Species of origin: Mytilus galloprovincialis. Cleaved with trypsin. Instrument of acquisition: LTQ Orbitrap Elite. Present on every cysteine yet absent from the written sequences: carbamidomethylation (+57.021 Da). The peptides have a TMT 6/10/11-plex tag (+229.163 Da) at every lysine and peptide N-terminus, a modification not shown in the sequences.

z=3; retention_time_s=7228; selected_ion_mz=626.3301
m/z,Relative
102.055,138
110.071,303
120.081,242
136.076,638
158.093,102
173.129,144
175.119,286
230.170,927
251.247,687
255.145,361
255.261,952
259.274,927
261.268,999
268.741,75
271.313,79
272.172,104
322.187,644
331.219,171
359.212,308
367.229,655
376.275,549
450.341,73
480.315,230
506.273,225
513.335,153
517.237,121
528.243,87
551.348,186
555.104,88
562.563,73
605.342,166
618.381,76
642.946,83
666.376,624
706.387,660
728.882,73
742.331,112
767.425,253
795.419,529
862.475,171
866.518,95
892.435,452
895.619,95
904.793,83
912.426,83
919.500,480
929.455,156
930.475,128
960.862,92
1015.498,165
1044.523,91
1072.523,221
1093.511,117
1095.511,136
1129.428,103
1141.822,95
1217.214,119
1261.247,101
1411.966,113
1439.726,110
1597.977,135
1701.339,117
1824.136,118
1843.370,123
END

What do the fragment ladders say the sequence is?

The precursor's neutral mass is 1875.968 Da, given m/z 626.3301 and charge 3+.

The y-ion series, read from the C-terminus, with a start of 19.018 (water plus a proton):
y1 175.119: +156.101 = R
y2 272.172: +97.053 = P
y4 506.273: +234.101 = tentatively A + Y, or F + S, or H + P, order unknown
y5 605.342: +99.069 = V
y6 706.387: +101.045 = T
y? 862.475: +156.088 = tentatively R, or G + V, order unknown
y? 919.500: +57.025 = G
Final y -> MH+: 957.48 = a gap, not read here

b ladder, starting at 1.007 for a proton, read from the N-terminus:
b1 367.229: +366.222 = H with the terminal +229.16
b2 480.315: +113.086 = L/I
b3 551.348: +71.033 = A
b4 666.376: +115.028 = D
b5 795.419: +129.043 = E
b7 1015.498: +220.079 = tentatively G + Y, order unknown
b8 1072.523: +57.025 = G

The complement of y 919.500 lies 163.06 from b 795.419: Y
The complement of y 706.387 lies 99.07 from b 1072.523: V

Reading, N- to C-terminus: HLADEYGGVTV[234.101 Da]PR (unresolved stretches are given as masses). L stands for leucine or isoleucine, which have the same mass.

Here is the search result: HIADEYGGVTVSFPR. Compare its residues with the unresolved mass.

234.101: SF, 234.100 by calculation
Calculated mass 1875.968 Da; observed 1875.968 Da.

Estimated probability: 99%
Assignments: {"E immonium": 102.055, "H immonium": 110.071, "F immonium": 120.081, "Y immonium": 136.076, "y1-NH3": 158.093, "y1": 175.119, "cleaved tag": 230.170, "y2-NH3": 255.145, "y2": 272.172, "b1": 367.229, "b2": 480.315, "y4": 506.273, "b3": 551.348, "y5": 605.342, "b4": 666.376, "y6": 706.387, "a5": 767.425, "b5": 795.419, "y8": 862.475, "y9": 919.500, "b7": 1015.498, "a8": 1044.523, "b8": 1072.523}